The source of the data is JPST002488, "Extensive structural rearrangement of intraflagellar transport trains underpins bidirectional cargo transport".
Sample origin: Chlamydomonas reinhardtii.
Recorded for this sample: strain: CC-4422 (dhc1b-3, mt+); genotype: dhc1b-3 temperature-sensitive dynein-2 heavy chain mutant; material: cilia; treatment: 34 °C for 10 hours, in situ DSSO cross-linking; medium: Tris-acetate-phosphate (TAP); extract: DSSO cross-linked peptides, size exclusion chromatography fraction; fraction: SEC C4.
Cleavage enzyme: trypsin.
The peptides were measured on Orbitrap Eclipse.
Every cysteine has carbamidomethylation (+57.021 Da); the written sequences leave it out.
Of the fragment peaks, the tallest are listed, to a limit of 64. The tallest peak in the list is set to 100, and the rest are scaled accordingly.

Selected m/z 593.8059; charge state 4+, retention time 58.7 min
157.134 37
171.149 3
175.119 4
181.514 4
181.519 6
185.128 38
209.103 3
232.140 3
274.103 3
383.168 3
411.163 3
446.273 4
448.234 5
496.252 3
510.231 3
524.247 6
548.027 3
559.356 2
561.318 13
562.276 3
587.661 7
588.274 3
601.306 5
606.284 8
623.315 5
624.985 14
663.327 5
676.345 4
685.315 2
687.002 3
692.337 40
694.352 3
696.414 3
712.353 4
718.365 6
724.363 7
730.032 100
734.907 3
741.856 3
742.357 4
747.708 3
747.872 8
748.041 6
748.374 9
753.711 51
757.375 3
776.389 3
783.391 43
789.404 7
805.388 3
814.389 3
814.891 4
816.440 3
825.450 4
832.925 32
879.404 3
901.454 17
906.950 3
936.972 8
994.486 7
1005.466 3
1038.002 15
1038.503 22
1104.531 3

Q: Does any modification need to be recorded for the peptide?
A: Nope.

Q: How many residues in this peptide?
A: 21 residues in total.

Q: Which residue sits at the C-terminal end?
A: Arginine, written R.

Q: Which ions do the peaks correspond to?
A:
y1	175.119
y3	448.234
y4	561.318
y5	676.345
y6	805.388
y11++	712.353
y12++	747.872
y13++	783.391
y14++	832.925
y15++	901.454
y15+++	601.306
y16++	936.972
y16+++	624.985
y17++	994.486
y17+++	663.327
y18++	1038.002
y18+++	692.337
y19+++	730.032
y20+++	753.711
b2	185.128
a2	157.134
AH internal	209.103
SDA internal	274.103
SDAH internal	411.163
y12++ isotope	748.374
y18++ isotope	1038.503

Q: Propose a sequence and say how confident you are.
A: {"LALSDAHVAALRDAYEDICLR": "high"}

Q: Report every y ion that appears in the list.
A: y1, y3, y4, y5, y6, y11, y12, y13, y14, y15, y16, y17, y18, y19 and y20.

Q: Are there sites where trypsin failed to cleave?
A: Yes; the enzyme missed 1, after R12.

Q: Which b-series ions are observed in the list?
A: b2.